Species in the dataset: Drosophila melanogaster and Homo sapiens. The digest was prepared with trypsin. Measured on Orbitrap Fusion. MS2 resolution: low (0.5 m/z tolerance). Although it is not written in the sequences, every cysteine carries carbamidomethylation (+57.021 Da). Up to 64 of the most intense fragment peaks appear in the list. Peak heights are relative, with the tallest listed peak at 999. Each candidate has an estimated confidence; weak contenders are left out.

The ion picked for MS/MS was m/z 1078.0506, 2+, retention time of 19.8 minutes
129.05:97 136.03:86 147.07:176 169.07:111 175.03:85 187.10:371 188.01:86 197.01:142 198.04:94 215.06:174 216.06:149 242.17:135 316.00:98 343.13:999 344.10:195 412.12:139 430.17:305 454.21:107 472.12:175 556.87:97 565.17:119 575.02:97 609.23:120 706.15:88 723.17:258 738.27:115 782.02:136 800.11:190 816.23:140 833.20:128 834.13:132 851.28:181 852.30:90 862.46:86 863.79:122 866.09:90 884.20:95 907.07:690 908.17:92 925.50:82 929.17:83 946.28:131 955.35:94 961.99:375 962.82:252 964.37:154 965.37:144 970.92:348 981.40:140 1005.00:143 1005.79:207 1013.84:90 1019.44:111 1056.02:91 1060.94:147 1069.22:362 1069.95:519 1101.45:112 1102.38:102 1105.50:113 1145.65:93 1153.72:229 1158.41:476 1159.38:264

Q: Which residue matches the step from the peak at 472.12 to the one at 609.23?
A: The interval measures 137.11 and matches histidine (H), residue mass 137.06.

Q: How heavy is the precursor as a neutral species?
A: Result 2154.087 Da; calc: (m/z − 1.00728) × 2.

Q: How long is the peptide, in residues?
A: 19 residues.

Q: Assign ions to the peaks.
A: y1-H2O (129.05), immonium Y (136.03), y1 (147.07), a2 (187.10), b2-H2O (197.01), b2 (215.06), y3 or b3 (343.13), b4-H2O (412.12), b4 (430.17), y4 (472.12), a5 (565.17), y5 (609.23), y6 (723.17), y13++ (738.27), y14++ (782.02), y7 (851.28), y7 iso1 (852.30), b8 (884.20), y16++ or b16++ (907.07), y17-H2O++ (961.99), y8 (964.37), y17++ (970.92), precursor-H2O++ (1069.22), precursor-NH3++ (1069.95), y9 (1101.45), y10 (1158.41), y10 iso1 (1159.38)

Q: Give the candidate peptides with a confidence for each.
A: TLQSYSGFIGHLQNHEPVK (0.99)

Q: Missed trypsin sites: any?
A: Zero missed sites.